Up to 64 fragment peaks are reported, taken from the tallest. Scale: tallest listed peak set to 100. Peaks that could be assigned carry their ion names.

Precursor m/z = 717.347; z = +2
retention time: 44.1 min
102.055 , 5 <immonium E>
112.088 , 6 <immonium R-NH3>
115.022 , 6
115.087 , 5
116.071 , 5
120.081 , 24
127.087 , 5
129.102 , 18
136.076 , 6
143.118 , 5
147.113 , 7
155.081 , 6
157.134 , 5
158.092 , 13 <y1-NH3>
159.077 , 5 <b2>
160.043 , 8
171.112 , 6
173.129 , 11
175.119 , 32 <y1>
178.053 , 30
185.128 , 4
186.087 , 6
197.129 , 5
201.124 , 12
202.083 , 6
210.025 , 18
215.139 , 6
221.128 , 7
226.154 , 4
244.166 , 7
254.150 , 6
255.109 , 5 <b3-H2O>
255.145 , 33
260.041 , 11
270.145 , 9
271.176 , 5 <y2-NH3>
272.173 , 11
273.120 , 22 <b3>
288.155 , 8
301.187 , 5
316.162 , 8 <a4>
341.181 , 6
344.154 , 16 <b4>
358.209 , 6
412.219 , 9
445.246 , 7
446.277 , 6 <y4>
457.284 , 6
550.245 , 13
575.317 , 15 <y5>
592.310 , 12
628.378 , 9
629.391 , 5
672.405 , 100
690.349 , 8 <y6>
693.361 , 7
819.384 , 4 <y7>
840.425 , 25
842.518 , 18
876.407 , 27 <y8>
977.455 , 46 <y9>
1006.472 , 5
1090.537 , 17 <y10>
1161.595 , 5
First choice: ASNALTGEDESAIR
Confidence in the match: 99%
Formula: C57H96N18O25 | Bonds covered: 10 of 13 | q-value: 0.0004 | Protein match: Lysylphosphatidylglycerol biosynthesis bifunctional protein LysX (lysX, A0QYV1) | Organism: Mycolicibacterium smegmatis | Order not fixed by the main ion series: A1-S2, S11-I13

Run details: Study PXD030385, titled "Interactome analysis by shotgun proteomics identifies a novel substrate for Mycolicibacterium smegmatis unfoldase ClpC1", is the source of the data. Origin (species): Mycolicibacterium smegmatis MC2 155. Protease used: trypsin. Instrument of acquisition: Q Exactive.